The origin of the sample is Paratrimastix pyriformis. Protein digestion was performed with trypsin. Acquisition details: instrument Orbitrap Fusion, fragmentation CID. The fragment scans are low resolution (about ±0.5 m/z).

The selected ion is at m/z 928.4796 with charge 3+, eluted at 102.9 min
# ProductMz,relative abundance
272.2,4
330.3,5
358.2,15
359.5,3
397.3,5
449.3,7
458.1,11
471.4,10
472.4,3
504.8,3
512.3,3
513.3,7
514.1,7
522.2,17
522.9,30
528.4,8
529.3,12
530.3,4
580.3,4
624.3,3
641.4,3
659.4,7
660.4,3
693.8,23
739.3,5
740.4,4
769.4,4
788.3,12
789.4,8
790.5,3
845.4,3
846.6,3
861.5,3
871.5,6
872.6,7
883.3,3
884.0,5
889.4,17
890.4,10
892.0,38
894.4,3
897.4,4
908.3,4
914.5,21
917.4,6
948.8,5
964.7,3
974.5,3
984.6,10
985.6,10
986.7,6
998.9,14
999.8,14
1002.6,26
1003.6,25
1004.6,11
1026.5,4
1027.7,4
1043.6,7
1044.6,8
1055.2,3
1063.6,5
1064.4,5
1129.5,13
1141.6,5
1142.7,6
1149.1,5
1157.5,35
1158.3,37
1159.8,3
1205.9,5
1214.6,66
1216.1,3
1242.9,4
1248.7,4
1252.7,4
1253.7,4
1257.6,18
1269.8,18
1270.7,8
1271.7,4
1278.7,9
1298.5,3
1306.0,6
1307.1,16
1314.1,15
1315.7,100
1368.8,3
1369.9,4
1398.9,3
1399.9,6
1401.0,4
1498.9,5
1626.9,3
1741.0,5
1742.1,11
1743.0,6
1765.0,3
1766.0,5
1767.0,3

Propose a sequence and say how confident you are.
[+229.1629]-QLGMETLPGLEVQDEQQETRPR
Chance of being right: 0.99

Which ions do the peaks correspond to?
272.2 = y2; 529.3 = y4; 914.5 = y7; 458.1 = y7²⁺; 1043.6 = y8; 522.2 = y8²⁺; 1158.3 = y9; 693.8 = y11²⁺; 998.9 = y17²⁺; 1157.5 = y20²⁺; 358.2 = b1; 471.4 = b2; 528.4 = b3; 659.4 = b4; 788.3 = b5; 889.4 = b6; 1002.6 = b7; 1269.8 = b10; 1398.9 = b11; 1741.0 = b14; 512.3 = y4-NH3; 769.4 = y6-NH3; 897.4 = y7-NH3; 1026.5 = y8-NH3; 984.6 = b7-H2O; 985.6 = b7-NH3; 1252.7 = b10-NH3; 861.5 = a6; 974.5 = a7; 472.4 = b2 iso1; 530.3 = y4 iso1; 660.4 = b4 iso1; 789.4 = b5 iso1; 890.4 = b6 iso1; 986.7 = b7-NH3 iso1; 1270.7 = b10 iso1